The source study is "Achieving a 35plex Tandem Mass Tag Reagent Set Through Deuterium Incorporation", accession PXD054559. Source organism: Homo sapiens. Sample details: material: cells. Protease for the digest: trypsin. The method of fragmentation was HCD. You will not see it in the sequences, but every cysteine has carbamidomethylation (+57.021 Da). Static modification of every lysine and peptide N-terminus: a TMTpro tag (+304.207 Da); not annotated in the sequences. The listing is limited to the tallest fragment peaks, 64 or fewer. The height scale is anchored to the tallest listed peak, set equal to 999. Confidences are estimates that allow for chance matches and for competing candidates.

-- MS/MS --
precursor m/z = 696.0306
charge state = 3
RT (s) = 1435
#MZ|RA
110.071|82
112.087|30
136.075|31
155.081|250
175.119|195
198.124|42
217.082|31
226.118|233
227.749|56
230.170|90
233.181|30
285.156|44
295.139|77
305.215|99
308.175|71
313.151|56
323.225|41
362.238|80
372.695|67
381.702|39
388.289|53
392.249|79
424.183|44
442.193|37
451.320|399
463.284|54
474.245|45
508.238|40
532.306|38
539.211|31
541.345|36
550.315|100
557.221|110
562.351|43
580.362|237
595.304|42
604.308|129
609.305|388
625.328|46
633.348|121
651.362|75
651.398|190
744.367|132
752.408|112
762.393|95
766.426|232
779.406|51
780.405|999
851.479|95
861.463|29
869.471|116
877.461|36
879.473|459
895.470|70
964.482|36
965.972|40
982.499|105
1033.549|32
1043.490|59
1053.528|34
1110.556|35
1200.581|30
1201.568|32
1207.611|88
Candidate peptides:
- SASTEVPGASEDAEK (99%)
Formula: C75[13C]14H146N18[15N]4O34 | Mass error: -1.1 ppm | Matched intensity: 69% | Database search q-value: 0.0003 | Order not fixed by the main ion series: none
Explained peaks: [(155.081, "int PG"), (217.082, "int SE"), (226.118, "int PGA"), (305.215, "intact tag"), (313.151, "int PGAS"), (392.249, "b1"), (442.193, "int PGASE"), (451.320, "y1"), (463.284, "b2"), (532.306, "b3-H2O"), (550.315, "b3"), (557.221, "int PGASED"), (562.351, "y2-H2O"), (580.362, "y2"), (595.304, "y9-H2O 2+"), (604.308, "y9 2+"), (633.348, "b4-H2O"), (651.362, "b4"), (651.398, "y3"), (752.408, "a5"), (762.393, "b5-H2O"), (766.426, "y4"), (780.405, "b5"), (851.479, "a6"), (861.463, "b6-H2O"), (877.461, "y5-H2O"), (879.473, "b6"), (895.470, "y5"), (964.482, "y6-H2O"), (982.499, "y6"), (1033.549, "b8"), (1053.528, "y7"), (1110.556, "y8"), (1207.611, "y9")]